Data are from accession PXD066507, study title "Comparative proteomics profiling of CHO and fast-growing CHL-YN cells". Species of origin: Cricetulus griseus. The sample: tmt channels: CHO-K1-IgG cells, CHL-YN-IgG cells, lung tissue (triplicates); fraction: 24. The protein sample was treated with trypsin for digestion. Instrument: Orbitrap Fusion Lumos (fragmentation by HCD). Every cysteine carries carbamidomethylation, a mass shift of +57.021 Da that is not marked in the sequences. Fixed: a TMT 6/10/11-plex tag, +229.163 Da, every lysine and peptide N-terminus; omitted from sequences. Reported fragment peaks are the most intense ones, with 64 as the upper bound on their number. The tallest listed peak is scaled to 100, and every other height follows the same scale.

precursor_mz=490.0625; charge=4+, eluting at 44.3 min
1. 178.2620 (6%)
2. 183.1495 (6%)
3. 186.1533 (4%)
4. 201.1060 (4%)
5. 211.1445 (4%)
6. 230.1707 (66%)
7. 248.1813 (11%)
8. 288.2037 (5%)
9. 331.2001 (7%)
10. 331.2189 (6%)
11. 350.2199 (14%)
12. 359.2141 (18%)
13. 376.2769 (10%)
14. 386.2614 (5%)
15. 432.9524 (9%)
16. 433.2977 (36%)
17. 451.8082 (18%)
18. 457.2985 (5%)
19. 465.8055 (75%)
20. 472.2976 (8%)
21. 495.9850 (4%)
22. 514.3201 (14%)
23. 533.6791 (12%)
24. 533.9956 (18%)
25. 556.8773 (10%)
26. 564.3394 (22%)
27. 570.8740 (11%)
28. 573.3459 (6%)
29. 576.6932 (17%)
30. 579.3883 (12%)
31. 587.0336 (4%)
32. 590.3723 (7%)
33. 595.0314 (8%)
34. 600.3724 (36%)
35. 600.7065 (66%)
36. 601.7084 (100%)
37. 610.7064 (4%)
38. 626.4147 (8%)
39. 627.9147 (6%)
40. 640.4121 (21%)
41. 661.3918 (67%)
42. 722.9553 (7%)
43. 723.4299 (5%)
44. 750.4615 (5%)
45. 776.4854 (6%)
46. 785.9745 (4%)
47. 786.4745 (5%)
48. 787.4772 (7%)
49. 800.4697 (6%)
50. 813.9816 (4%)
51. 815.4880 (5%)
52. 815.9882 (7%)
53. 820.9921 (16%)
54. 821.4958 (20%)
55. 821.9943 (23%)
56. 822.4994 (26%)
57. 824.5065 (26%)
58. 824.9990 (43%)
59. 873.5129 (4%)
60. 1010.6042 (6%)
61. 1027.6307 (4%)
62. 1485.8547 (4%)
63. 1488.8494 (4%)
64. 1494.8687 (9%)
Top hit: EITKPLRPMGK (very high)
Theoretical neutral mass: 1956.2163 Da
Precursor error: +2.4 ppm
Bonds covered: 9 of 10
Precursor neutral mass: 1956.221 Da
Peak assignments:
- y1, 376.2769
- y2, 433.2977
- y3, 564.3394
- y4, 661.3918
- y4²⁺, 331.2001
- y7, 1027.6307
- y7²⁺, 514.3201
- y9³⁺, 495.9850
- y10³⁺, 533.6791
- b1, 359.2141
- b2, 472.2976
- b3, 573.3459
- b4²⁺, 465.8055
- b6²⁺, 570.8740
- b7³⁺, 432.9524
- y5-NH3, 800.4697
- y7-NH3, 1010.6042
- b7-NH3²⁺, 640.4121
- a1, 331.2189
- cleaved tag, 230.1707